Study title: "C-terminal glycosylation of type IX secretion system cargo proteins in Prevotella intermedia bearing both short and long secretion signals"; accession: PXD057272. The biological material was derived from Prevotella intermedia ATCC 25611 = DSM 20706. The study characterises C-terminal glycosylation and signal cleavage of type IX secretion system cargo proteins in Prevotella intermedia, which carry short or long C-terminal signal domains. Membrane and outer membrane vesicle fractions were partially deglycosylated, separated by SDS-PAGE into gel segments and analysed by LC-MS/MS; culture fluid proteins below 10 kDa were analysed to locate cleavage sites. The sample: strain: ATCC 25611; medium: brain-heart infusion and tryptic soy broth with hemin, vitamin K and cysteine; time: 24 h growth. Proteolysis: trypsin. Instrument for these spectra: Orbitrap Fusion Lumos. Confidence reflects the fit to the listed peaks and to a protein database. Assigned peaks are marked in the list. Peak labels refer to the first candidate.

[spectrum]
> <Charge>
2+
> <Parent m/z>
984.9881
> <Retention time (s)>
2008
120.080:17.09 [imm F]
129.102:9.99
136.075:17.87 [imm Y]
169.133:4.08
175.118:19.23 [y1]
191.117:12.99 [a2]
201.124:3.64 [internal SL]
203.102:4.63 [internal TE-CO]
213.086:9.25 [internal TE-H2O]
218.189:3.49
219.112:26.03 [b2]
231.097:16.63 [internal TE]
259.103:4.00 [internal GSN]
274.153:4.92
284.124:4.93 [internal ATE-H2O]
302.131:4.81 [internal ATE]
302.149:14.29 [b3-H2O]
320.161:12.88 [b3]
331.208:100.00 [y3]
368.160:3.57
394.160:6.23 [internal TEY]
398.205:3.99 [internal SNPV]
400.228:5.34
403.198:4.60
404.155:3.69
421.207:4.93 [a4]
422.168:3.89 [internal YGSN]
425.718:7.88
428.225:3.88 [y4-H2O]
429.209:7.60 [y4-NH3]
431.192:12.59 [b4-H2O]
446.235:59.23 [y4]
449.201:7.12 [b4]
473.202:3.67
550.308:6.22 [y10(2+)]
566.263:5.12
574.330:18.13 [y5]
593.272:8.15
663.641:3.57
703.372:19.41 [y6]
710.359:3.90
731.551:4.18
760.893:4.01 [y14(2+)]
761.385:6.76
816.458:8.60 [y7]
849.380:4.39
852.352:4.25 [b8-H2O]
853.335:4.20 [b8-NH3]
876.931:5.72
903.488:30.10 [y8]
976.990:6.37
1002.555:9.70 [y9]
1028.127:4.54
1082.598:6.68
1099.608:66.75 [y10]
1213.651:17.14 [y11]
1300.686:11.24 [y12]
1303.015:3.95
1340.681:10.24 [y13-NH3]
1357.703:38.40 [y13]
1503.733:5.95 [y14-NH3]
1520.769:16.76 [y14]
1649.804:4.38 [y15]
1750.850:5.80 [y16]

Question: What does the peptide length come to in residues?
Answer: Residue count: 18.

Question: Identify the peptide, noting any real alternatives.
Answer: FATEYGSNPVSLEKN(deam)GVR (almost certain, 99%)

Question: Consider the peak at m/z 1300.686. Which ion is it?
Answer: m/z 1300.686 is labelled y12, which refers to the last 12 residues (SNPVSLEKNGVR), charge 1+.

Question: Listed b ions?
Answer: b2, b3 and b4.

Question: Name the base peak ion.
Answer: Assignment for m/z 331.208: y3, i.e. the last 3 residues (GVR), charge 1+.

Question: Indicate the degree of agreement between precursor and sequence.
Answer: The theoretical value, m/z 984.9867, yields a relative error of +1.4 ppm.